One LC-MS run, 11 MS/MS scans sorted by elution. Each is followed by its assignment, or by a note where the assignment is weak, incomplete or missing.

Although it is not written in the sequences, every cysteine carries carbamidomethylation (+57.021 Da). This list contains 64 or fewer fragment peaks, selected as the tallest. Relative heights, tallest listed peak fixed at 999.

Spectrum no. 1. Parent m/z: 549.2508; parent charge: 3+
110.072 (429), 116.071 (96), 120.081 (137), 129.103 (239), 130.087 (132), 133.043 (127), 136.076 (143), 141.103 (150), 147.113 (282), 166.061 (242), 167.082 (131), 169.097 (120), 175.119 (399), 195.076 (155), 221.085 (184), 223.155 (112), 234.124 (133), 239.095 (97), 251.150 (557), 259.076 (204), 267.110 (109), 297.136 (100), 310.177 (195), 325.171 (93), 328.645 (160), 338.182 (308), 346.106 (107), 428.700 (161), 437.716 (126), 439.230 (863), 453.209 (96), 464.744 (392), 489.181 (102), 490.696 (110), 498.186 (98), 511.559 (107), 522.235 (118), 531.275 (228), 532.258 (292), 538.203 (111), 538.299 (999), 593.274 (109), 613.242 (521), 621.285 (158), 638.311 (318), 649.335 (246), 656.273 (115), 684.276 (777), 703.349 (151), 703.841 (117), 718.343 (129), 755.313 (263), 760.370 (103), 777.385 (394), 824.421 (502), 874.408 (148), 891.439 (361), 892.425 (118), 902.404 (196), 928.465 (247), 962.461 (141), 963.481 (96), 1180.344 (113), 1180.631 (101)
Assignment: IHSDCAANQQ(-nh3)VTYR (toss-up); or IHSDCAANQ(-nh3)QVTYR (long shot); or IHSDCAAN(-nh3)QQVTYR (long shot)
Matched peaks (best match): 110.072 Imm-H | 133.043 Imm-C(cam) | 136.076 Imm-Y | 175.119 y1 | 223.155 a2 | 251.150 b2 | 325.171 y5²⁺ | 338.182 b3 | 439.230 y3 | 453.209 b4 | 490.696 b9-NH3²⁺ | 511.559 y13³⁺ | 538.299 y4 | 613.242 b5 | 649.335 y5 | 684.276 b6 | 755.313 b7 | 760.370 y6-NH3 | 777.385 y6 | 874.408 y7-NH3 | 891.439 y7 | 962.461 y8

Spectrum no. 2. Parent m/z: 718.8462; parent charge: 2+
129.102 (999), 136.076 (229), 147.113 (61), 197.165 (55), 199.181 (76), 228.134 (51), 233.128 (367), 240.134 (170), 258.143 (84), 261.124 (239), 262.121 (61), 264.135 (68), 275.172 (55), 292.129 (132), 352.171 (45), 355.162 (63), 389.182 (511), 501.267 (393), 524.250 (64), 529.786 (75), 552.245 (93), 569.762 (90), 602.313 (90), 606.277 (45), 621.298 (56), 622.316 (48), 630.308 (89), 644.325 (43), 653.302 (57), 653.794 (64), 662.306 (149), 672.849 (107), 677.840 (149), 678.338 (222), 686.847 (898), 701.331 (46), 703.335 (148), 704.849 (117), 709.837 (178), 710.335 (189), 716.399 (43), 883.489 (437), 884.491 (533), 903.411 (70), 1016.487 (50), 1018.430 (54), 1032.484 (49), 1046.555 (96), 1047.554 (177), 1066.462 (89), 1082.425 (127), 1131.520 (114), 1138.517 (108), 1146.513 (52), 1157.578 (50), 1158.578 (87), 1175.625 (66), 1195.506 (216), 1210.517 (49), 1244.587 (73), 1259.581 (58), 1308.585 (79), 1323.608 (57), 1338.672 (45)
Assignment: ILNEM(ox)RDQYE(-h2o)K (long shot)
Matched peaks: 129.102 y1-H2O | 136.076 Imm-Y | 147.113 y1 | 199.181 a2 | 240.134 y2-H2O | 258.143 y2 | 630.308 y10-CH4SO²⁺ | 653.302 y10-H2O²⁺ | 653.794 y10-NH3²⁺ | 662.306 y10²⁺ | 686.847 prec-CH4SO²⁺ | 709.837 prec-H2O²⁺ | 710.335 prec-NH3²⁺ | 1016.487 b8 | 1032.484 y8-CH4SO | 1146.513 y9-CH4SO | 1210.517 y9 | 1323.608 y10

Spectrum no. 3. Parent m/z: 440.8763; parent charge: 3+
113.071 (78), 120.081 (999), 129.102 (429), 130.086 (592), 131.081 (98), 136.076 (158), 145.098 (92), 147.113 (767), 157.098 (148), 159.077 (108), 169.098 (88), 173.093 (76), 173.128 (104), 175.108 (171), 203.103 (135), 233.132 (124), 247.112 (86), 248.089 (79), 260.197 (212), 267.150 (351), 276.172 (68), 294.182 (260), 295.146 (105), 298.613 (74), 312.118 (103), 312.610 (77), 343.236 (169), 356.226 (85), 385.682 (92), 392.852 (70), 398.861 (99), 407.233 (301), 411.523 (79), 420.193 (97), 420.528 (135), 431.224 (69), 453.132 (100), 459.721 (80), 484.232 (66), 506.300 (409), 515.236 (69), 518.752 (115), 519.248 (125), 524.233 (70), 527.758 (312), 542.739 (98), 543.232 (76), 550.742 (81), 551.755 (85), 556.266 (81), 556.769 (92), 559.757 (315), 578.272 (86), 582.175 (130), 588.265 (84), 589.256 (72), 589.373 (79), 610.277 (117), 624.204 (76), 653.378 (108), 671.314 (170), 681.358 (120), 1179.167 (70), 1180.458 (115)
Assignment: TTAENEFVM(ox)LK with a sodium ion in place of a proton (+21.982 Da); the site is not settled (very likely)
Matched peaks: 120.081 Imm-F | 129.102 y1-H2O | 130.086 y1-NH3 | 145.098 int TA-CO | 147.113 y1 | 173.093 int TA | 175.108 a2 | 203.103 b2 | 247.112 int VM(ox) | 260.197 y2 | 343.236 y3-CH4SO | 407.233 y3 | 459.721 y7²⁺ | 506.300 y4 | 515.236 y8-H2O²⁺ | 559.757 y9²⁺ | 589.373 y5-CH4SO | 610.277 y10²⁺ | 653.378 y5

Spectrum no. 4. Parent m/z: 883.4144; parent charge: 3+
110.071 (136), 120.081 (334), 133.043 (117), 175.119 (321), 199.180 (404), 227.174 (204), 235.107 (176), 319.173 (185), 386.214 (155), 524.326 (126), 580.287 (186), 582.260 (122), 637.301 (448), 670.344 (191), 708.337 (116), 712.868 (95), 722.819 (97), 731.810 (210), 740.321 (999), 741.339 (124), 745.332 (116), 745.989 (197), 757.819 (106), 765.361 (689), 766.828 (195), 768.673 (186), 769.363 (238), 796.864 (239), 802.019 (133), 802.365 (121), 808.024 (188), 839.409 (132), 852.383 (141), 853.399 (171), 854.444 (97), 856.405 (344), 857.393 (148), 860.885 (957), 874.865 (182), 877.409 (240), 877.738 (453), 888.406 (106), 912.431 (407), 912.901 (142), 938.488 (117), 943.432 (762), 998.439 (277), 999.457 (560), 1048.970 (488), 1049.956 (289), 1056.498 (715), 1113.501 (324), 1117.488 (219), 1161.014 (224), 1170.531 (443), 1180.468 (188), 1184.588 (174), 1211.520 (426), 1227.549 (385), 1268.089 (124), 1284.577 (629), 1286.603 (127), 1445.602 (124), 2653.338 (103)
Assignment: LLTSHTGNTSNSEDILSSACYTVR with a sodium ion in place of a proton (+21.982 Da); the site is not settled (very likely)
Matched peaks: 110.071 Imm-H | 133.043 Imm-C(cam) | 175.119 y1 | 199.180 a2 | 227.174 b2 | 731.810 b14-NH3²⁺ | 740.321 b14²⁺ | 769.363 y6 | 796.864 b15²⁺ | 808.024 y22³⁺ | 853.399 b16²⁺ | 856.405 y7 | 877.409 prec-H2O³⁺ | 877.738 prec-NH3³⁺ | 888.406 b17-NH3²⁺ | 912.901 y16²⁺ | 943.432 y8 | 998.439 y18²⁺ | 1048.970 y19²⁺ | 1056.498 y9 | 1117.488 y20²⁺ | 1161.014 y21²⁺ | 1211.520 y22²⁺ | 1268.089 y23²⁺

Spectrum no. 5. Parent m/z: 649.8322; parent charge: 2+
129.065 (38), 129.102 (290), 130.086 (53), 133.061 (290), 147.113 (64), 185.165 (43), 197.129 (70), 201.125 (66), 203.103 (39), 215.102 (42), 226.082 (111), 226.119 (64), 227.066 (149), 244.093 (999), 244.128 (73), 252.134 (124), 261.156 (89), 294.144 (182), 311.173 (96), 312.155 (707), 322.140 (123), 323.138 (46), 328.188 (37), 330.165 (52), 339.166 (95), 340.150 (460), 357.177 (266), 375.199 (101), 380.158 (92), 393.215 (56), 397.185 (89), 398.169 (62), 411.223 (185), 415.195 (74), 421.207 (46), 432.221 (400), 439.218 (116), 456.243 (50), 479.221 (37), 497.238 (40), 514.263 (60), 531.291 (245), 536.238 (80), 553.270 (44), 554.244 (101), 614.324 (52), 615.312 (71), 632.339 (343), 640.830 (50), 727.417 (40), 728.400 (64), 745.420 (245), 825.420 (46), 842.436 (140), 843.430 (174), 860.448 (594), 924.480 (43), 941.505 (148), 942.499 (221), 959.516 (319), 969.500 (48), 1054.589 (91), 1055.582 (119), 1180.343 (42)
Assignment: not identified

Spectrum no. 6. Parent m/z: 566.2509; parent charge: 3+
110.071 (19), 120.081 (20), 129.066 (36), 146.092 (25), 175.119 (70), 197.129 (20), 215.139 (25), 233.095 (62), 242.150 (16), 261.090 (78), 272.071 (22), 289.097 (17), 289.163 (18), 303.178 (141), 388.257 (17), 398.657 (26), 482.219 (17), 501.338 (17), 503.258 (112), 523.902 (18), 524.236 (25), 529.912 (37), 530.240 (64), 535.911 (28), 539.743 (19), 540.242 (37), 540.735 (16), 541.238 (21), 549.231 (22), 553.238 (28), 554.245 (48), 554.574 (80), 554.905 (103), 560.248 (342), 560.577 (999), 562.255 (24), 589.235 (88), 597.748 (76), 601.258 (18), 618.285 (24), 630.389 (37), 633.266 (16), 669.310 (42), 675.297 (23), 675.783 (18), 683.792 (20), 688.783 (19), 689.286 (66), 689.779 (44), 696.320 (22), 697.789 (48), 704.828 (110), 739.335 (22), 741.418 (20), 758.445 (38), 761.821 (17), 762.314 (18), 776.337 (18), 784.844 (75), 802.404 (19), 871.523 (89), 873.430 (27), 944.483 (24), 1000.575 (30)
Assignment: no reliable match

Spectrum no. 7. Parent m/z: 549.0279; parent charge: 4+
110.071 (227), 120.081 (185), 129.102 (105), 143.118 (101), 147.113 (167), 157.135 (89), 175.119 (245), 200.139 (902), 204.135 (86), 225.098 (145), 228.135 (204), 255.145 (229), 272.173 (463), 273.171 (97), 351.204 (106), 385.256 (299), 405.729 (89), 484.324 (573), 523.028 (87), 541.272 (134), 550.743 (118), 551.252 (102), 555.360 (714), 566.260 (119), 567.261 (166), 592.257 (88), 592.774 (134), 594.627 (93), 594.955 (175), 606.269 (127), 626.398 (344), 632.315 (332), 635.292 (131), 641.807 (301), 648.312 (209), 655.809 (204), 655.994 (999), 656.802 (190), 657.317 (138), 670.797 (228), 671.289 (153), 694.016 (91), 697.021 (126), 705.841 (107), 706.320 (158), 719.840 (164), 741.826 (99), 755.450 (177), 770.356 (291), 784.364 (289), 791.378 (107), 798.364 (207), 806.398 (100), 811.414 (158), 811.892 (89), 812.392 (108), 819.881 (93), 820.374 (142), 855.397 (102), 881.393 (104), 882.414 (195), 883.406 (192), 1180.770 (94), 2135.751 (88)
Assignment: no confident match

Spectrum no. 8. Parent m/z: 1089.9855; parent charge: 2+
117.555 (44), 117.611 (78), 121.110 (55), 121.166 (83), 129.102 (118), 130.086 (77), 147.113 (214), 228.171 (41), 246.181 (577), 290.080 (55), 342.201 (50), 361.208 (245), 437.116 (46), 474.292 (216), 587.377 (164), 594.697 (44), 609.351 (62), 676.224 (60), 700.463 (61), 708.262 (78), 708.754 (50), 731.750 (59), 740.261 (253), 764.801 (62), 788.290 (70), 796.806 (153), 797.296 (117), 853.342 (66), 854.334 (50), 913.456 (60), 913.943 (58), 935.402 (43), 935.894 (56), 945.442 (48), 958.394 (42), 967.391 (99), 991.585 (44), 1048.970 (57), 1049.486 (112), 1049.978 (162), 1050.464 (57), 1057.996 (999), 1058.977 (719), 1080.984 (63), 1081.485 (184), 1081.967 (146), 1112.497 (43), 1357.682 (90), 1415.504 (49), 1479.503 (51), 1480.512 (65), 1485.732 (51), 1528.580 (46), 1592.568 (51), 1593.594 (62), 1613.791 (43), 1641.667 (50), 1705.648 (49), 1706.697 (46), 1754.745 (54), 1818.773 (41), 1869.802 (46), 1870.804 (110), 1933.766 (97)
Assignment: CEM(ox)EQQSQEYQILLDVK, carrying a sodium ion in place of a proton (+21.982 Da) at an undetermined site (very likely)
Matched peaks: 129.102 y1-H2O | 130.086 y1-NH3 | 147.113 y1 | 228.171 y2-H2O | 246.181 y2 | 290.080 b2 | 342.201 int LLD | 361.208 y3 | 437.116 b3 | 474.292 y4 | 587.377 y5 | 700.463 y6 | 945.442 y15²⁺ | 991.585 y8 | 1080.984 prec-H2O²⁺ | 1081.485 prec-NH3²⁺ | 1357.682 y11 | 1415.504 b11-CH4SO | 1479.503 b11 | 1480.512 b11 isotope | 1485.732 y12 | 1592.568 b12 | 1613.791 y13 | 1705.648 b13 | 1818.773 b14 | 1869.802 b15-CH4SO | 1933.766 b15

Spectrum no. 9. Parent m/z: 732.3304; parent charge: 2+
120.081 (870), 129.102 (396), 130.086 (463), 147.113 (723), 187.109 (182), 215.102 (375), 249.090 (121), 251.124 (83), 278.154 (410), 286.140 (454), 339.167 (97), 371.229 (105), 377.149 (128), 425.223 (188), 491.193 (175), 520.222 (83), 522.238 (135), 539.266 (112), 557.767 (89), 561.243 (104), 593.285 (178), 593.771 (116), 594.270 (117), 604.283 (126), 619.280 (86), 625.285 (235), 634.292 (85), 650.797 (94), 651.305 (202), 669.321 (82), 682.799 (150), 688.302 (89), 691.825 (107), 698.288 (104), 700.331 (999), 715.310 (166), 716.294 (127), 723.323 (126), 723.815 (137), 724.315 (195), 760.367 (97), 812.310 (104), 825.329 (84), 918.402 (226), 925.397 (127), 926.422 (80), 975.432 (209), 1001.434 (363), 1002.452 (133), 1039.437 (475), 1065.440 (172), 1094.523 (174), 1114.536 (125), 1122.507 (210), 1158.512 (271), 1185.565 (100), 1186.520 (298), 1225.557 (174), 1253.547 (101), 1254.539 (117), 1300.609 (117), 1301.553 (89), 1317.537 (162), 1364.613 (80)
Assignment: VDALM(ox)DEINFMK with a sodium ion in place of a proton (+21.982 Da); the site is not settled (very likely)
Matched peaks: 120.081 Imm-F | 129.102 y1-H2O | 130.086 y1-NH3 | 147.113 y1 | 187.109 a2 | 215.102 b2 | 278.154 y2 | 286.140 b3 | 425.223 y3 | 522.238 y4-NH3 | 539.266 y4 | 593.285 y10-CH4SO²⁺ | 625.285 y10²⁺ | 650.797 y11-CH4SO²⁺ | 682.799 y11²⁺ | 700.331 prec-CH4SO²⁺ | 723.323 prec-H2O²⁺ | 723.815 prec-NH3²⁺ | 724.315 prec-NH3²⁺ isotope | 812.310 b7 | 918.402 y7 | 925.397 b8 | 1001.434 y8-CH4SO | 1039.437 b9 | 1065.440 y8 | 1122.507 b10-CH4SO | 1158.512 a10 | 1185.565 y10-CH4SO | 1186.520 b10 | 1253.547 b11-CH4SO | 1317.537 b11

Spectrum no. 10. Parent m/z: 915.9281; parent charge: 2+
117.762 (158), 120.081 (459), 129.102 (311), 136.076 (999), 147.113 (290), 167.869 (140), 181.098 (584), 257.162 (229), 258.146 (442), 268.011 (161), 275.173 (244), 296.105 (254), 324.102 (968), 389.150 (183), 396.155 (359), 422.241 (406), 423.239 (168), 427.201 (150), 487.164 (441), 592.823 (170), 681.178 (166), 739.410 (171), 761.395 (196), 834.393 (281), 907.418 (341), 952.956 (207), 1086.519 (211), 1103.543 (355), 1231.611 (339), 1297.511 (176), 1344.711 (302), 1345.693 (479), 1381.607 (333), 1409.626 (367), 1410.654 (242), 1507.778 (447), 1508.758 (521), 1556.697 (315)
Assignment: YCYLQNEVFGLFQK with a sodium ion in place of a proton (+21.982 Da); the site is not settled (very likely)
Matched peaks: 120.081 Imm-F | 129.102 y1-H2O | 136.076 Imm-Y | 147.113 y1 | 257.162 y2-H2O | 258.146 y2-NH3 | 275.173 y2 | 296.105 a2 | 324.102 b2 | 422.241 y3 | 487.164 b3 | 739.410 y6 | 834.393 y13²⁺ | 907.418 prec-NH3²⁺ | 1086.519 y9-NH3 | 1103.543 y9 | 1231.611 y10 | 1344.711 y11 | 1409.626 b11 | 1507.778 y12 | 1556.697 b12

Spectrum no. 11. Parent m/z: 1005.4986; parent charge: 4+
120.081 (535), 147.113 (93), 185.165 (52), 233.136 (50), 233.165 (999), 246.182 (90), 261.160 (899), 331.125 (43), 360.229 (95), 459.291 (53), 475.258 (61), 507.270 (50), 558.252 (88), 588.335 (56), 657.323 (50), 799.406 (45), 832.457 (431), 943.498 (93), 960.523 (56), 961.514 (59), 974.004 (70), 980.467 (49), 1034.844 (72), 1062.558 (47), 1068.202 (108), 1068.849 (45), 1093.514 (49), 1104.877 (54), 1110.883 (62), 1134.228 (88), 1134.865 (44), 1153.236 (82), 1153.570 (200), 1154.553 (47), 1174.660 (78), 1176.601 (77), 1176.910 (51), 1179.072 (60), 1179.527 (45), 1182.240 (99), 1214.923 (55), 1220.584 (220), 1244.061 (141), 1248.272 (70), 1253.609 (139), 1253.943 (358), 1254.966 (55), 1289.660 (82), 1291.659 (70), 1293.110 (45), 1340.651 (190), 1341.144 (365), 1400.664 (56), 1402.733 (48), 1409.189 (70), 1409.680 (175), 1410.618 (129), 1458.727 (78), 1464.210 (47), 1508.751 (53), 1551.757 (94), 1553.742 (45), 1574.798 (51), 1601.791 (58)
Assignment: FLVDSGAQVSVVHPNLWEEVTDGDLDTLQPFENVVK plus a sodium ion in place of a proton (+21.982 Da), site not determined (very likely)
Matched peaks: 120.081 Imm-F | 147.113 y1 | 233.165 a2 | 246.182 y2 | 261.160 b2 | 331.125 int DSGA | 360.229 b3 | 459.291 y4 | 475.258 b4 | 588.335 y5 | 832.457 y7 | 943.498 y8-NH3 | 960.523 y8 | 1034.844 y27³⁺ | 1134.228 y30³⁺ | 1153.236 y31³⁺ | 1153.570 y31³⁺ isotope | 1174.660 y10 | 1182.240 y32³⁺ | 1220.584 y33³⁺ | 1253.609 y34³⁺ | 1253.943 y34³⁺ isotope | 1289.660 y11 | 1340.651 y23²⁺ | 1341.144 y23²⁺ isotope | 1400.664 y24-NH3²⁺ | 1402.733 y12 | 1409.189 y24²⁺ | 1409.680 y24²⁺ isotope | 1458.727 y25²⁺ | 1551.757 y27²⁺ | 1574.798 y14

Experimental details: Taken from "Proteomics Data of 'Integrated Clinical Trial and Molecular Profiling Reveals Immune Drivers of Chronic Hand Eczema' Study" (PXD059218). The sample was obtained from Homo sapiens. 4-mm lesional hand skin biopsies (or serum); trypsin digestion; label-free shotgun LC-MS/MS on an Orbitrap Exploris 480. Sample conditions: material: skin. Proteolysis was carried out with trypsin. Tandem mass spectra were obtained on Orbitrap Exploris 480 by means of HCD fragmentation.